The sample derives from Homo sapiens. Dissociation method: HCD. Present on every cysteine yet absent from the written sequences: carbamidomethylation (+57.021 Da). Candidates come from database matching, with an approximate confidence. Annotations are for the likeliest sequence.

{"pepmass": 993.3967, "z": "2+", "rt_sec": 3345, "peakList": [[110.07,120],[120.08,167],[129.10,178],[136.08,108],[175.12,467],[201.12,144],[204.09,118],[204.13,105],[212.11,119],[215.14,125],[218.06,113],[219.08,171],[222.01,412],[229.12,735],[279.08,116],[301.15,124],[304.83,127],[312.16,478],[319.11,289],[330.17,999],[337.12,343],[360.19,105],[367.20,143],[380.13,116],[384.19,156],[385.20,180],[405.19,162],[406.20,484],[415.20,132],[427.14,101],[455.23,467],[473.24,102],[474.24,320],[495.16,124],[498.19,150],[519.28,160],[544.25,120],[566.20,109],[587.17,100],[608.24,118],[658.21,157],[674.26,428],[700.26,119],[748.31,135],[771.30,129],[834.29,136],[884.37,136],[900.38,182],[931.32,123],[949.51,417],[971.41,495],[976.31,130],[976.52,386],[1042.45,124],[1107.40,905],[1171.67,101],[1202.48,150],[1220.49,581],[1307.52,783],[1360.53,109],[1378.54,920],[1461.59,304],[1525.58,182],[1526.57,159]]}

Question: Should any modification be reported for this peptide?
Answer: Yes, this peptide has oxidation on M5.

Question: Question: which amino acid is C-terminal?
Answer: T, threonine.

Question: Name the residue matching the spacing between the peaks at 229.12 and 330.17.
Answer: It works out to 101.05, which fits threonine (T) (residue mass 101.05).

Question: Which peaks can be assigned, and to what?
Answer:
330.17,b3
1378.54,y12
1107.40,y9
1307.52,y11
229.12,b2
1220.49,y10
312.16,b3-H2O
674.26,y6
337.12,y3
474.24,internal SLLC
1461.59,y13-CH4SO
319.11,y3-H2O
1525.58,y13
219.08,internal M[Oxidation]A
1202.48,y10-H2O
201.12,a2
834.29,y7
748.31,b7-H2O
976.31,y8-H2O
495.16,internal DTMM[Oxidation]
544.25,b5-CH4SO
110.07,imm. H
608.24,b5
279.08,internal MM[Oxidation]
380.13,internal TMM[Oxidation]
218.06,internal CG
1360.53,y12-H2O
427.14,internal CHE
587.17,internal CCHE

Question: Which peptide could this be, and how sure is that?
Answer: LDTMM[Oxidation]ASLLCCHEACGT
Certainty: 95%
Lower-ranked matches: none found

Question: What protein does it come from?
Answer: Alcohol dehydrogenase 1A (ADH1A, P07327), residues 273 to 289 (shared; other genes: 2).

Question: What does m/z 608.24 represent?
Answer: The signal at m/z 608.24 is annotated b5: the first 5 residues (LDTMM), charge 1+.

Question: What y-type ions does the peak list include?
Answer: y3, y6, y7, y9, y10, y11, y12 and y13.

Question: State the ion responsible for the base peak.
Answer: m/z 330.17 represents b3, namely the first 3 residues (LDT), charge 1+.